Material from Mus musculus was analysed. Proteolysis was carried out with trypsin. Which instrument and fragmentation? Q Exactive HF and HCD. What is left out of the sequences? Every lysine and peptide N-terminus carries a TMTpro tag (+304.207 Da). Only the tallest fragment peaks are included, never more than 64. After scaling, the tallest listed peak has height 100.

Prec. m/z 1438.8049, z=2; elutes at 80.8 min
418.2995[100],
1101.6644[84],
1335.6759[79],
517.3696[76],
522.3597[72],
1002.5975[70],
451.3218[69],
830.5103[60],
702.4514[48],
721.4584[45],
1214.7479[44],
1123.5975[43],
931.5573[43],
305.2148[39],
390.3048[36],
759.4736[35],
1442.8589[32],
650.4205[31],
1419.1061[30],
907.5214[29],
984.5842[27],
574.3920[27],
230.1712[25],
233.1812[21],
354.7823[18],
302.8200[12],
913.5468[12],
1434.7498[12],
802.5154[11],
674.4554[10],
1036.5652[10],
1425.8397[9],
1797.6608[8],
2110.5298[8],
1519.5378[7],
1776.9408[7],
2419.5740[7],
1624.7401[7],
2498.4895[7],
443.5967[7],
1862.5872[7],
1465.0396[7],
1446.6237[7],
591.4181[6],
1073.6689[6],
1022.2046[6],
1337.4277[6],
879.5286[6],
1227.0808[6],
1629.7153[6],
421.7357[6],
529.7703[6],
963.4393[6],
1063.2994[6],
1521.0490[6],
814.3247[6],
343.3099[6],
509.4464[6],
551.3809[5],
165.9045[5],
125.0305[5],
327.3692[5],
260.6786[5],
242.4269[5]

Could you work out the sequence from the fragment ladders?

Neutral mass 2875.595 Da (precursor m/z 1438.8049, 2+).

Starting from water plus a proton (19.018), the y series reads from the C-terminus:
y1 451.3218: +432.3040 = K(+304.21)
y2 522.3597: +71.0379 = A
y3 650.4205: +128.0608 = Q
y4 721.4584: +71.0379 = A
y? 907.5214: +186.0630 = a gap consistent with W, or A + D, or E + G
y? 1036.5652: +129.0438 = E
y? 1123.5975: +87.0323 = S
y? 1335.6759: +212.0784 = a gap consistent with D + P
y? 1434.7498: +99.0739 = V
What remains between the final y ion and the whole peptide (MH+)? 1441.85 = residues not identified by this step

b fragments, read from the N-terminus, starting with one proton (1.007):
b1 418.2995: +417.2922 = L/I with the terminal +304.21
b2 517.3696: +99.0701 = V
b3 574.3920: +57.0224 = G
b4 702.4514: +128.0594 = Q
b5 759.4736: +57.0222 = G
b6 830.5103: +71.0367 = A
b7 931.5573: +101.0470 = T
b8 1002.5975: +71.0402 = A
b9 1101.6644: +99.0669 = V
b10 1214.7479: +113.0835 = L/I
b12 1442.8589: +228.1110 = a gap consistent with D + L/I, or E + V, or M + P

Reading, N- to C-terminus: LVGQGATAVL{228.1110}V{212.0784}SE{186.0630}AQAK (unresolved stretches are given as masses). L stands for leucine or isoleucine, which have the same mass.

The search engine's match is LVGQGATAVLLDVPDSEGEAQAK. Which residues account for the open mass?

The gap of 228.1110 is LD, calculated 228.111.
The gap of 212.0784 is PD, calculated 212.080.
The gap of 186.0630 is GE, calculated 186.064.
The peptide's calculated mass is 2875.579 Da.

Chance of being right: 99%
Peak identities:
- y1, 451.3218
- y2, 522.3597
- y3, 650.4205
- y4, 721.4584
- y6, 907.5214
- y7, 1036.5652
- y8, 1123.5975
- y10, 1335.6759
- y11, 1434.7498
- b1, 418.2995
- b2, 517.3696
- b3, 574.3920
- b4, 702.4514
- b5, 759.4736
- b6, 830.5103
- b7, 931.5573
- b8, 1002.5975
- b9, 1101.6644
- b10, 1214.7479
- b12, 1442.8589
- b7-H2O, 913.5468
- b8-H2O, 984.5842
- b12-NH3, 1425.8397
- a1, 390.3048
- a4, 674.4554
- a6, 802.5154
- a9, 1073.6689
- cleaved tag, 305.2148